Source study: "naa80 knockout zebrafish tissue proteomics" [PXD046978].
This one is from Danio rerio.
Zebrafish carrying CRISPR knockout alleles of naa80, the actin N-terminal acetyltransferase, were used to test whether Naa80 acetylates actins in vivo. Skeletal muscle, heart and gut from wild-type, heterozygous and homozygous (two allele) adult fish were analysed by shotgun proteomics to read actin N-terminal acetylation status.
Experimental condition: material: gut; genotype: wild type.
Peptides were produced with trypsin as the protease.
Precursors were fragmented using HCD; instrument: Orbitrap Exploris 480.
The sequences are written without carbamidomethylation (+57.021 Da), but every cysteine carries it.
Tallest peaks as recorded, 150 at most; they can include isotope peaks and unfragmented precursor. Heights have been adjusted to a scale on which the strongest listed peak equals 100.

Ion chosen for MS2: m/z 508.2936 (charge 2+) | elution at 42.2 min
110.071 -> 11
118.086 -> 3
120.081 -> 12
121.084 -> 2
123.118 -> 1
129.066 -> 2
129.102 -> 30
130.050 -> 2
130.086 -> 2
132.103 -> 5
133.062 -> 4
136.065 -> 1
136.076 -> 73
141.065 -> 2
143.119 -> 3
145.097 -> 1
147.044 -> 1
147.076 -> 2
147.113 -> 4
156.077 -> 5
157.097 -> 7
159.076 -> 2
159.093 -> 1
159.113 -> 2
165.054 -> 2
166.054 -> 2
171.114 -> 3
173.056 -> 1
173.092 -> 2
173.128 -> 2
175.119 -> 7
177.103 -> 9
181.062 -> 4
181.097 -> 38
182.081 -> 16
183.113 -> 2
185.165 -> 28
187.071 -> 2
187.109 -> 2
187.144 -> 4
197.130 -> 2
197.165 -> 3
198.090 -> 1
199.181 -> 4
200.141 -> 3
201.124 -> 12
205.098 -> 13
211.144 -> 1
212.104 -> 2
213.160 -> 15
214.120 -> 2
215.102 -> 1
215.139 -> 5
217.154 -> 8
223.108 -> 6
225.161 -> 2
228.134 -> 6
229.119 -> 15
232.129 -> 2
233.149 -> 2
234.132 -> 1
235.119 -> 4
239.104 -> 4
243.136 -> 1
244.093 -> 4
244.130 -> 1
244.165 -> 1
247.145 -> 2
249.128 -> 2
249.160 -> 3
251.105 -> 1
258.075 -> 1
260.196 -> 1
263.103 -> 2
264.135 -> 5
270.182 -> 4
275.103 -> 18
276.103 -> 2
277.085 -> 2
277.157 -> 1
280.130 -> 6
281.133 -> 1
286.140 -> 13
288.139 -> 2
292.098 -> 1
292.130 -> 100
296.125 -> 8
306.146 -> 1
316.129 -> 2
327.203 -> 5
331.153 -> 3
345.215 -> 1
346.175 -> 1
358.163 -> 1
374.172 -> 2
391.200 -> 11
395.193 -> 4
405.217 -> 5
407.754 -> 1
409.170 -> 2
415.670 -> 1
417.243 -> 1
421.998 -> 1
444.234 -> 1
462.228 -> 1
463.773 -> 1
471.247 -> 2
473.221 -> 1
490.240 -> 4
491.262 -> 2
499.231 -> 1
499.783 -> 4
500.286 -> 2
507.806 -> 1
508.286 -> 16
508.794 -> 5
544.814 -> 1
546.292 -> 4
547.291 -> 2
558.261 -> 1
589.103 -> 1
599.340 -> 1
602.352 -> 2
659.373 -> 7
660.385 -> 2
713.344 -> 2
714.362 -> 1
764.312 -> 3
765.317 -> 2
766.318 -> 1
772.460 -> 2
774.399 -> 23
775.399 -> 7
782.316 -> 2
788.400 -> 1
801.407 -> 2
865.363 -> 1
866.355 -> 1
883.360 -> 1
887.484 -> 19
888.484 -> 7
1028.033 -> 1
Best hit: KLDIEIER
Confidence in the match: 85%
Alternative assignments: nothing close
Mods: none
Elemental formula: C44H78N12O15
Matched intensity: 11%
Cleavages seen: 6 of 7
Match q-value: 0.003
Source protein: Cytoplasmic dynein 1 heavy chain 1 (dync1h1, Q2LEK1)
Taxon: Danio rerio
Observed mass: 1014.573 Da
Specificity: one end was not made by the enzyme
Peak annotations:
175.119  y1
225.161  b2-17
417.243  y3
499.783  precursor-17^2
500.286  precursor-17^2 isotope
546.292  y4
547.291  y4 isotope
599.340  b5
659.373  y5
774.399  y6
775.399  y6 isotope
887.484  y7
888.484  y7 isotope